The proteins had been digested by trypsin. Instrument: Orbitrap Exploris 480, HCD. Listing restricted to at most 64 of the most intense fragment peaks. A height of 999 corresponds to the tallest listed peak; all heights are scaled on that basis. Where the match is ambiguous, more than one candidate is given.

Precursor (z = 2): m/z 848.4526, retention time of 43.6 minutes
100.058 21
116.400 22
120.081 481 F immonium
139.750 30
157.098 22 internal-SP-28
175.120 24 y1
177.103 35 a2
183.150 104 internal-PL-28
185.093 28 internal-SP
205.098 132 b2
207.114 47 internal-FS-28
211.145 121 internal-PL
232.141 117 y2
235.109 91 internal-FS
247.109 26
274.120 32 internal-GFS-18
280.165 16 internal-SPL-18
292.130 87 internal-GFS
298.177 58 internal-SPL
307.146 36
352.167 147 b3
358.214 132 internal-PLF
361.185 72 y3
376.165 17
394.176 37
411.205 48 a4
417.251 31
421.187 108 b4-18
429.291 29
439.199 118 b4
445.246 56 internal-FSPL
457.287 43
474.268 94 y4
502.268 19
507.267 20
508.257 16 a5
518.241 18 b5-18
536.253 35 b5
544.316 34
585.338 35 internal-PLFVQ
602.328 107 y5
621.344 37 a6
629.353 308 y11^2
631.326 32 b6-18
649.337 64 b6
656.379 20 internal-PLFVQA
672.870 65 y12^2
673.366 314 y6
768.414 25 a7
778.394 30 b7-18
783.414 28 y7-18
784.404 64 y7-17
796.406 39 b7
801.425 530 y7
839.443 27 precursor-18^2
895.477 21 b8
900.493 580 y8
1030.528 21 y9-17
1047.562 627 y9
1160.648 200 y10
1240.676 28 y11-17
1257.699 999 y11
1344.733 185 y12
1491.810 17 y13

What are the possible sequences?
FGFSPLFVQAQLEGR (0.99)

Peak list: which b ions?
b2, b3, b4, b5, b6, b7 and b8.

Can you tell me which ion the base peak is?
m/z 1257.699 is y11: the last 11 residues (PLFVQAQLEGR), charge 1+.

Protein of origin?
Iron-sulfur cluster-binding/ATPase domain protein (DVU_2103, Q72A94, Nitratidesulfovibrio vulgaris), residues 248 to 262.

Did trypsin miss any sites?
It has none.